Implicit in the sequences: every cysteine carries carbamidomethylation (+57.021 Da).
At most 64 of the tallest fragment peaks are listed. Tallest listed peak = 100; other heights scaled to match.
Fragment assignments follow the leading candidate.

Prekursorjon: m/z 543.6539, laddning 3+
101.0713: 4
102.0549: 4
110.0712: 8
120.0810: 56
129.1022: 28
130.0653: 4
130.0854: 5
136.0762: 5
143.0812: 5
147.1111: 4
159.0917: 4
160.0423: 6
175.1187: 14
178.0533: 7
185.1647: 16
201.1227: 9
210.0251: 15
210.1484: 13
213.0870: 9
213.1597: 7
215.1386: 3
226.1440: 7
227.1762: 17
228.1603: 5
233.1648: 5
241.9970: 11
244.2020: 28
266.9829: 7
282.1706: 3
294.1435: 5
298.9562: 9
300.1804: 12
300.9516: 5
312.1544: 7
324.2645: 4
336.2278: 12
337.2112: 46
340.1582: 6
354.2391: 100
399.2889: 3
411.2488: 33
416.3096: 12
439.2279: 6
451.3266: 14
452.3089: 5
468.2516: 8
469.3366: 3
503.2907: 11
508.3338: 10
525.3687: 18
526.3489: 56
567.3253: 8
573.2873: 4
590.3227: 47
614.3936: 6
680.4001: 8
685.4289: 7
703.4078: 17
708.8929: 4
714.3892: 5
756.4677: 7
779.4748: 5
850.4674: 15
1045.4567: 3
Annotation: 175.1187 y1+ | 503.2907 y4+ | 590.3227 y5+ | 703.4078 y6+ | 850.4674 y7+ | 708.8929 y13++ | 213.1597 b2+ | 680.4001 b7+ | 779.4748 b8+ | 573.2873 y5-NH3+ | 185.1647 a2+ | 340.1582 internal-PGGQ | 439.2279 internal-PGGQV | 101.0713 Imm-Q | 120.0810 Imm-F
Candidate: LVKPGGQVFLSTINR
Assignment confidence: very high, 99%
Modifications: none
Elemental formula: C74H125N21O20
Monoisotopic mass: 1627.9410 Da
Precursor error: -0.7 ppm
Matched intensity: 26%
Residues the ladder does not order: L1-V2, K3-Q7, T12-N14

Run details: The digest was prepared with trypsin. The instrument used was Orbitrap Fusion. Processing: isotope clusters collapsed and converted to charge 1; other peaks left as measured.